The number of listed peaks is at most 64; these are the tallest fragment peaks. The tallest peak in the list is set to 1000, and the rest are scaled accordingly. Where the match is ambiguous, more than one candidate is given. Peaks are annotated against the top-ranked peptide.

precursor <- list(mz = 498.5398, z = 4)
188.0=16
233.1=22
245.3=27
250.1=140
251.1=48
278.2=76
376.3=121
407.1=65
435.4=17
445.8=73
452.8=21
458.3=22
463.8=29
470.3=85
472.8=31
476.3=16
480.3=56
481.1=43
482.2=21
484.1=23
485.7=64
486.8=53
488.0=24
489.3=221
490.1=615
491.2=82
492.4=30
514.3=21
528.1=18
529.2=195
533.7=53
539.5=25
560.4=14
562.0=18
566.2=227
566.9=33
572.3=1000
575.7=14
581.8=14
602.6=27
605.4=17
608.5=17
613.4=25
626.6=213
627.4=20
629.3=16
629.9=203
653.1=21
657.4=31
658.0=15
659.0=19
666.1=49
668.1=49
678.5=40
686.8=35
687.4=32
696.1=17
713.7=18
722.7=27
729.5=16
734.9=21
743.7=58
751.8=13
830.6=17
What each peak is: a2 (250.1) | b2 (278.2) | y1 (376.3) | b3 (407.1) | y2 (489.3) | y9+++ (529.2) | y10-H2O+++ (566.2) | y10+++ (572.3) | y3 (602.6) | y11+++ (626.6) | b5 (657.4) | y7++ (668.1)
Best match: NYELHPDK(tmt)YILK(tmt) (99%)
Mods: a TMT 6/10/11-plex tag on K8 and a TMT 6/10/11-plex tag on K12; Molecular formula: C88[13C]8H149N19[15N]2O24; Calculated mass: 1990.1293 Da; Error: +0.4 ppm; Share of listed intensity explained: 50%; Bond coverage: 7 of 11; Observed mass: 1990.130 Da

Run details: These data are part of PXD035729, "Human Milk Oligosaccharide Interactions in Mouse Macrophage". The analysed material came from Mus musculus. The sample: strain: RAW 264.7; material: macrophage cells; extract: streptavidin enrichment of probe-crosslinked proteins. The enzyme used for digestion was trypsin. These are CID spectra. Fragment m/z values are accurate only to about 0.5.